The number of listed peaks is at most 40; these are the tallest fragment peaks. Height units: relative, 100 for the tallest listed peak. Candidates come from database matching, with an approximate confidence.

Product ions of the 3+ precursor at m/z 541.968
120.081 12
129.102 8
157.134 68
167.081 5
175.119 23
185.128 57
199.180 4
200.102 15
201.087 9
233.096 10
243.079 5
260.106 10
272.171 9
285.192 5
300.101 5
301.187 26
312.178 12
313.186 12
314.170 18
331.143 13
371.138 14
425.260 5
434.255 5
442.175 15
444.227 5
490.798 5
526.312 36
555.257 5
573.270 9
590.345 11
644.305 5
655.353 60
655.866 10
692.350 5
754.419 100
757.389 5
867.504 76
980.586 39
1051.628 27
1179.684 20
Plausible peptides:
#1 LAEMGAALIVETLHR (confident)
Modifications: none | Intensity explained: 84%
Labelled peaks:
754.419: y6
867.504: y7
157.134: a2
655.353: y5
185.128: b2
980.586: y8
526.312: y4
1051.628: y9
175.119: y1
1179.684: y11
314.170: b3
200.102: internal-GAA
331.143: internal-MGAA
313.186: internal-GAAL
312.178: y2
590.345: y11^2
260.106: internal-MGA
655.866: y12^2
573.270: b6
201.087: internal-AE
434.255: y7^2
644.305: b7
555.257: b6-H2O
425.260: y3
757.389: b8
490.798: y8^2

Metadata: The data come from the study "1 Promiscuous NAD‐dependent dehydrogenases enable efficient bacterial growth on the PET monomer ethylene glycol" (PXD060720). Sampled organism(s): Paracoccus denitrificans SD1. Experimental condition: material: cells. Proteins were digested with trypsin. Acquisition details: instrument Orbitrap Exploris 480, fragmentation HCD.